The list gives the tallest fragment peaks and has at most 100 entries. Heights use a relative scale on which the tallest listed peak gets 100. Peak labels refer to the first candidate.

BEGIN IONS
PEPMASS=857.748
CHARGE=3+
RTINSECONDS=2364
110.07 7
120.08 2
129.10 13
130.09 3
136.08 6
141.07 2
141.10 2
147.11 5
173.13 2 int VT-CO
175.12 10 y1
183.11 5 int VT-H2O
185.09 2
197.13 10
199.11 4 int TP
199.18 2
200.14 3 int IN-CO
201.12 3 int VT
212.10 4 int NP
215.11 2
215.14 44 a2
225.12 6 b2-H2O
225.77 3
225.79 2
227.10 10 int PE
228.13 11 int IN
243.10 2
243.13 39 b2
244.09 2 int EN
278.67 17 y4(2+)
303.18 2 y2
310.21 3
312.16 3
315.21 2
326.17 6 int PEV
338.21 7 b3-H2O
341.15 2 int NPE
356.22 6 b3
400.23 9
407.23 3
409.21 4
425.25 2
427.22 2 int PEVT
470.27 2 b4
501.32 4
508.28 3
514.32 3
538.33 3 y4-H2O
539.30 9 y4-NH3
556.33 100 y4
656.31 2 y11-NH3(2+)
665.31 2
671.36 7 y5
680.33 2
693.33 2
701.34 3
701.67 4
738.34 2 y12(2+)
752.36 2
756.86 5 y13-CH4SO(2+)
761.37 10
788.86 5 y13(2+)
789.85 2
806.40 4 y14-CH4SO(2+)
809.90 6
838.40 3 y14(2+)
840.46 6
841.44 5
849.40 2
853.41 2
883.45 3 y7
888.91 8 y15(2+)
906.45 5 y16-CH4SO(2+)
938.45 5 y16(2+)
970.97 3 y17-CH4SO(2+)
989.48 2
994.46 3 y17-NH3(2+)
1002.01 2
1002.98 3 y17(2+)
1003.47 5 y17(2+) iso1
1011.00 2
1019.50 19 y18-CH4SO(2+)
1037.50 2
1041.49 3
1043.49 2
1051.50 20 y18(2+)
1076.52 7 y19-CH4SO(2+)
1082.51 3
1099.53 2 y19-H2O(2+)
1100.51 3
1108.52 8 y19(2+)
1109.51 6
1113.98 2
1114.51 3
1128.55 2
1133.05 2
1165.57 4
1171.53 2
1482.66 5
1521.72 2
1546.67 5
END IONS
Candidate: ELINPEVTVTM[Oxidation]TENTPDDPRQR (confidence 99%)
Chemical formula: C106H175N31O41S
Theoretical neutral mass: 2570.2282 Da
Share of listed intensity explained: 68%
Bond coverage: 14 of 21
Order not fixed by the main ion series: E1-L2, M11-T15, P16-D17, P19-R20

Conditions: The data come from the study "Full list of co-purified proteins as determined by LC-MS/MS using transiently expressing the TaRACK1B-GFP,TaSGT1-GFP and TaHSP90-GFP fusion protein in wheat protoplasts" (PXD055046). In terms of species, the sample is from Triticum aestivum. Sample conditions: material: protoplasts; genotype: transient expression of TaSGT1-GFP; treatment: bait TaSGT1-GFP; time: 16 h after transfection; extract: immunoprecipitation eluate. Digestion protease: trypsin. Fragmentation | HCD.